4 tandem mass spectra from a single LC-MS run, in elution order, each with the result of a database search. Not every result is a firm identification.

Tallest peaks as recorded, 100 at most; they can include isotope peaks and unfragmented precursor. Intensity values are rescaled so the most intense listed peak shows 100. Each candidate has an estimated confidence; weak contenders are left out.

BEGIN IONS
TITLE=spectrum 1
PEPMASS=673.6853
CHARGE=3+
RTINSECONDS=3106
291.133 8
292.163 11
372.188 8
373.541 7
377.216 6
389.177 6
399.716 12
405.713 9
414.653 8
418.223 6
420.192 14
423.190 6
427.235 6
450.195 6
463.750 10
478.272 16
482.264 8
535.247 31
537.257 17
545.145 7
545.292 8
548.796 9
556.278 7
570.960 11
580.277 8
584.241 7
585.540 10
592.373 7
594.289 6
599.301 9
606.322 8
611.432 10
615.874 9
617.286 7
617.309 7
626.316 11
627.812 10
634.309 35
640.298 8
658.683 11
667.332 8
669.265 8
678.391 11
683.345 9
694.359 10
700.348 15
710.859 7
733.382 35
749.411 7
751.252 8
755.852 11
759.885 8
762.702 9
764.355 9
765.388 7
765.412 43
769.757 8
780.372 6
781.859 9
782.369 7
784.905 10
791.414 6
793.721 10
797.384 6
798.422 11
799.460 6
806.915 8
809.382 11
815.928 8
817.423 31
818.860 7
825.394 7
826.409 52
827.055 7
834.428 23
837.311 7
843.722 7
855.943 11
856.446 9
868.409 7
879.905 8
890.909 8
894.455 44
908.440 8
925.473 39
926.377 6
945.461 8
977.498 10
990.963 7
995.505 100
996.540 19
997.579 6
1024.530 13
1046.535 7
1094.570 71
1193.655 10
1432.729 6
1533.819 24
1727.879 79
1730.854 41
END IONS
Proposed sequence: YKPPPNEVVTESSLTVMK
P(correct): 99%
Molecular formula: C90H147N21O29S
Error: -2.7 ppm
Neutral mass: 2018.034 Da
Peak assignments:
| m/z | ion |
|---|---|
| 377.216 | y3 |
| 478.272 | y4 |
| 678.391 | y6 |
| 765.412 | y7 |
| 894.455 | y8 |
| 995.505 | y9 |
| 1094.570 | y10 |
| 1193.655 | y11 |
| 815.928 | y15^2+ |
| 1727.879 | y16 |
| 292.163 | b2 |
| 826.409 | b7 |
| 925.473 | b8 |
| 1024.530 | b9 |
| 627.812 | b11^2+ |
| 977.498 | y9-H2O |
| 806.915 | y15-H2O^2+ |
| 855.943 | y16-NH3^2+ |
| 372.188 | b3-NH3 |
| 809.382 | b7-NH3 |
| 908.440 | b8-NH3 |
| 996.540 | a9 |
| 535.247 | internal-PPPNE |
| 856.446 | y16-NH3^2+ 13C |

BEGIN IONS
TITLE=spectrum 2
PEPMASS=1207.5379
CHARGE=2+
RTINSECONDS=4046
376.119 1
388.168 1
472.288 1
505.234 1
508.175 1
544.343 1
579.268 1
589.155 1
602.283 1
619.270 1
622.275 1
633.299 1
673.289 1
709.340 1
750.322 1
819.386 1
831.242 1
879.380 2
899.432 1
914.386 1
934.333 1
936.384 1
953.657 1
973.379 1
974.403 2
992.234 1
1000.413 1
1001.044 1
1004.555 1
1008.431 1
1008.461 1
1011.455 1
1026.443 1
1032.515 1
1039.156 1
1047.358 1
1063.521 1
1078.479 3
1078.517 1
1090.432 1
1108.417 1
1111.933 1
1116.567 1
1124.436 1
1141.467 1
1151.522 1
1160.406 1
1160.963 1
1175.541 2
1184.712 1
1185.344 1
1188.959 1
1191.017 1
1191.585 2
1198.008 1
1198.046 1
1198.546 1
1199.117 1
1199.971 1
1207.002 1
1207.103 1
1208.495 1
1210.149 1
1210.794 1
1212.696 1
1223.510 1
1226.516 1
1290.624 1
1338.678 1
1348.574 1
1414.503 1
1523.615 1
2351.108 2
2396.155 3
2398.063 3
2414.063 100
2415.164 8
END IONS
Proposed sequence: NNM[Oxidation]PLSC[Carbamidomethyl]YQVLAQDC[Carbamidomethyl]TNELK
P(correct): 60%
Neutral mass: 2413.061 Da
Peak assignments:
| m/z | ion |
|---|---|
| 879.380 | y7 |
| 1078.479 | y9 |
| 1191.585 | y10 |
| 1290.624 | y11 |
| 673.289 | b6 |
| 1124.436 | b9 |
| 1223.510 | b10 |
| 1011.455 | y17-NH3^2+ |
| 1175.541 | p-CH4SO^2+ |

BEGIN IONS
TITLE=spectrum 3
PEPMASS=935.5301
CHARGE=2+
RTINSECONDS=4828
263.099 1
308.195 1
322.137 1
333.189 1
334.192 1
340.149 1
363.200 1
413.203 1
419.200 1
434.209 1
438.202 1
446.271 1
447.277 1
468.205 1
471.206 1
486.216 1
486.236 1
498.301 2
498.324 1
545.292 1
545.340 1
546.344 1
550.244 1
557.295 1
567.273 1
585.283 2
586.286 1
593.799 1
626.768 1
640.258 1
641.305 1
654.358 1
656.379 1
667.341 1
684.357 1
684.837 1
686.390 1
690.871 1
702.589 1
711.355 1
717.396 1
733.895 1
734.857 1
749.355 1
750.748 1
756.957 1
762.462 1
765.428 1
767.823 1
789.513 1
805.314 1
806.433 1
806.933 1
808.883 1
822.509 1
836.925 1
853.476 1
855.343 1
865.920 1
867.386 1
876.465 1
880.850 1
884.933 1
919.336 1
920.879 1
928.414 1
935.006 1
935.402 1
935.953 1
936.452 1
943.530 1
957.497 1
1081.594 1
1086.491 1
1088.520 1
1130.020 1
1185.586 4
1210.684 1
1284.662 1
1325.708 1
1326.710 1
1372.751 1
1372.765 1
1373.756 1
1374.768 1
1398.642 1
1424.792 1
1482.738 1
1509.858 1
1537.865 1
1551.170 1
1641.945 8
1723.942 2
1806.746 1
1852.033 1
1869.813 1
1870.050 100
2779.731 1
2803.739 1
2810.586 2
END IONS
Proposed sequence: LDLRPPPPGPLGDVLWK
P(correct): 90%
Molecular formula: C89H140N22O22
Error: -3.0 ppm
Neutral mass: 1869.046 Da
Peak assignments:
| m/z | ion |
|---|---|
| 333.189 | y2 |
| 446.271 | y3 |
| 545.340 | y4 |
| 717.396 | y6 |
| 1081.594 | y10 |
| 1372.751 | y13 |
| 1641.945 | y15 |
| 498.301 | b4 |
| 943.530 | b9 |
| 1210.684 | b12 |
| 1325.708 | b13 |
| 1424.792 | b14 |
| 1537.865 | b15 |
| 1723.942 | b16 |
| 654.358 | b13-H2O^2+ |
| 853.476 | b16-H2O^2+ |
| 1870.050 | p |
| 334.192 | y2 13C |
| 546.344 | y4 13C |
| 1326.710 | b13 13C |
| 1373.756 | y13 13C |
| 1374.768 | y13 13C2 |

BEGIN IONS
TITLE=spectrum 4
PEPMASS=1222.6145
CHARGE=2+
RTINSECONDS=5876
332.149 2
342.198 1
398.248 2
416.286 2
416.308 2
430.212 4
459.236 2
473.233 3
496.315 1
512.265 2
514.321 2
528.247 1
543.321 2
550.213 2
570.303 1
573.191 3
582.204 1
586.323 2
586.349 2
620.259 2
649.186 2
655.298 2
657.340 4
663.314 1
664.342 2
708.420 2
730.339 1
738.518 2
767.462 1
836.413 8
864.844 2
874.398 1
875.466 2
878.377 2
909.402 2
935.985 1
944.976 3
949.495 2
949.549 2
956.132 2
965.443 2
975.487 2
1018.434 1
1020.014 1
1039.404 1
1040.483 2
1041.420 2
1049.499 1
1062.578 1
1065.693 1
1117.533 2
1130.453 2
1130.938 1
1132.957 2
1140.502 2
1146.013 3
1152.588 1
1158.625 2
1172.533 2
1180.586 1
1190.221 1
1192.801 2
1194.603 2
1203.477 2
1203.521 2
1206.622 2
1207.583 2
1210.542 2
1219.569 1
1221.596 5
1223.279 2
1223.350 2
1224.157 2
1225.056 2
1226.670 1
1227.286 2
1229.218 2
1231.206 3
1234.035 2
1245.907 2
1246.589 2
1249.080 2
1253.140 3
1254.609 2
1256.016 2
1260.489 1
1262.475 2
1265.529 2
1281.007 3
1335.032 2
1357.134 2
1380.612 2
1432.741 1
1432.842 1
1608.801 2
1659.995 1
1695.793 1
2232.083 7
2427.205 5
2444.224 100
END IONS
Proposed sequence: LVESLDQSTVM[Oxidation]YLISYIYYK
P(correct): 90%
Molecular formula: C114H174N22O35S
Error: -3.6 ppm
Neutral mass: 2443.214 Da
Peak assignments:
| m/z | ion |
|---|---|
| 473.233 | y3 |
| 586.323 | y4 |
| 836.413 | y6 |
| 949.495 | y7 |
| 1062.578 | y8 |
| 2232.083 | y18 |
| 342.198 | b3 |
| 657.340 | b6 |
| 1219.569 | b11 |
| 1608.801 | b14 |
| 2444.224 | p |

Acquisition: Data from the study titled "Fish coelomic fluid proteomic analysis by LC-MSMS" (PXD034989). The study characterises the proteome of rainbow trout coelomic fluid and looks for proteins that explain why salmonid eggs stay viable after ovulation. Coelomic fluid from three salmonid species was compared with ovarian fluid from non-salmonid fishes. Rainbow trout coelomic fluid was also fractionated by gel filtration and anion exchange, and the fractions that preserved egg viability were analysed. Protease used: trypsin. Which instrument? timsTOF Pro.